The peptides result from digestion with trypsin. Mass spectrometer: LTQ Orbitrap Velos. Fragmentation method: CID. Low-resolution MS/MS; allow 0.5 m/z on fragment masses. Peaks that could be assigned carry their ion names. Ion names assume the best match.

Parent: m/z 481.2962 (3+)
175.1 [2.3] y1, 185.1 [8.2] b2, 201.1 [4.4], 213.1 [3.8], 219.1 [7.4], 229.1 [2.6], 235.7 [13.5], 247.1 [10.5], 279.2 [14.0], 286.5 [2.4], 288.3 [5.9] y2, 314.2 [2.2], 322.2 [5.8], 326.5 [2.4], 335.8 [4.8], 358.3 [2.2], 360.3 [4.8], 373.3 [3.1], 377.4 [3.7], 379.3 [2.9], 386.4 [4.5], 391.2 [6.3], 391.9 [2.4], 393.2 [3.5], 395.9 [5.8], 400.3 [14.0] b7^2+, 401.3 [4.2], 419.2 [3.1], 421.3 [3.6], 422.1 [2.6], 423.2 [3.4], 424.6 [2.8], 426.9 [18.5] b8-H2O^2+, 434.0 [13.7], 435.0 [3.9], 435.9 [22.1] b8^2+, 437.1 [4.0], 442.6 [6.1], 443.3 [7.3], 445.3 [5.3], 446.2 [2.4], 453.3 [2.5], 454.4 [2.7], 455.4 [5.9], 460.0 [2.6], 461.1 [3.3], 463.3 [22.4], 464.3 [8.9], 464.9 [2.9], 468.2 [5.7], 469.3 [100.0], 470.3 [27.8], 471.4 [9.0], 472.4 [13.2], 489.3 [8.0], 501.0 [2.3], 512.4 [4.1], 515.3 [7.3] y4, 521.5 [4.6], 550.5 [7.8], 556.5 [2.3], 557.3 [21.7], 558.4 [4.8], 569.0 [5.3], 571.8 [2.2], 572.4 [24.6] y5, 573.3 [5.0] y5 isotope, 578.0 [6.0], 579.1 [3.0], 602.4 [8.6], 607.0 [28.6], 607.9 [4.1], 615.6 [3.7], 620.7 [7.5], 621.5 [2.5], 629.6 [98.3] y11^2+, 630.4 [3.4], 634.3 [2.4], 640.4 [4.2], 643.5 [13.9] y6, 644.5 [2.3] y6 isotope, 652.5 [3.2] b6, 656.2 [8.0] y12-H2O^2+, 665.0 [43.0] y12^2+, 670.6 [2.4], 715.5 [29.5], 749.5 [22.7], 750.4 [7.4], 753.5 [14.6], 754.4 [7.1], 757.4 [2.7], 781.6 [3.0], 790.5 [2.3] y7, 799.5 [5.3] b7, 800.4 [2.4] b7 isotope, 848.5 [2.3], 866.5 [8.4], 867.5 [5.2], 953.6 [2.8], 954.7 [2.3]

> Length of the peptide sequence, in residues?
13 amino acid residues.

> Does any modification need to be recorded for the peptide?
None.

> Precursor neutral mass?
1440.867 Da; that is (m/z − 1.00728) times 3.

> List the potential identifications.
IATRPLFAGNILR
How sure: 90%

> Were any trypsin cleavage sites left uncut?
Missed cleavages: none.

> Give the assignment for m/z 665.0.
That's y12^2+ at m/z 665.0, in other words the last 12 residues (ATRPLFAGNILR), charge 2+.

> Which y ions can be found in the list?
y1, y2, y4, y5, y6, y7, y11 and y12.